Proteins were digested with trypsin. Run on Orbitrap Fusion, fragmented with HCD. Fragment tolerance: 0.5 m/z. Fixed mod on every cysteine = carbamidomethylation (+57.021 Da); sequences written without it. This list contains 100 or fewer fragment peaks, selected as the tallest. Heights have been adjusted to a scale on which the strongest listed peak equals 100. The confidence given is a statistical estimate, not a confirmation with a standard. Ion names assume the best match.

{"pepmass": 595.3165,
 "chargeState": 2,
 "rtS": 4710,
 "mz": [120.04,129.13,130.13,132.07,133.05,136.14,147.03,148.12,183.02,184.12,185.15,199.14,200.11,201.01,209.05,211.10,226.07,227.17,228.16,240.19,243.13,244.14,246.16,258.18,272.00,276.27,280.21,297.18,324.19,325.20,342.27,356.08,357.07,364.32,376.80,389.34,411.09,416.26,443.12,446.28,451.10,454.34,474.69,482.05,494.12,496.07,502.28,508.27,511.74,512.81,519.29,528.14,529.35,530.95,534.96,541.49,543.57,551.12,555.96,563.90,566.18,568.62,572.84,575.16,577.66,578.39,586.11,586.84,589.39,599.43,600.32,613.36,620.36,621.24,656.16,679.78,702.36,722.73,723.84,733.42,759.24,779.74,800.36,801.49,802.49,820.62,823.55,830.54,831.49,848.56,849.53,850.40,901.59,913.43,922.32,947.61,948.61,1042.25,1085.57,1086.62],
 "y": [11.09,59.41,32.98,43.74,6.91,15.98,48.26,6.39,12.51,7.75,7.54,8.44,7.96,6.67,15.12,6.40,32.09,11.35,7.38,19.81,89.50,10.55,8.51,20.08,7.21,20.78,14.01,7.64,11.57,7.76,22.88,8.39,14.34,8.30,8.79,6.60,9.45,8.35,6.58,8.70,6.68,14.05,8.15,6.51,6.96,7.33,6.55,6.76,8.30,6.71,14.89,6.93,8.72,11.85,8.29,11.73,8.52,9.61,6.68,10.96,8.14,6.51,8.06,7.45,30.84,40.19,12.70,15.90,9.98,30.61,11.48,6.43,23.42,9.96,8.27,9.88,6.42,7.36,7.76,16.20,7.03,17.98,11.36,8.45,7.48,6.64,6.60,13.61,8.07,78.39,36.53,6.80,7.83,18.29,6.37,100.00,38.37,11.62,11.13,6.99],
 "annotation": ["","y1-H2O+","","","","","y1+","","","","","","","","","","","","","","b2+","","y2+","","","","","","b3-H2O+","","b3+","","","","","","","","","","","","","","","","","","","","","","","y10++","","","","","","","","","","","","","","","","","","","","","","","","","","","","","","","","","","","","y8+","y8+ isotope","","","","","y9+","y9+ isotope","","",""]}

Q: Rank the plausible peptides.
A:
1. ELVLNM(ox)GNGVK (confidence 0.98)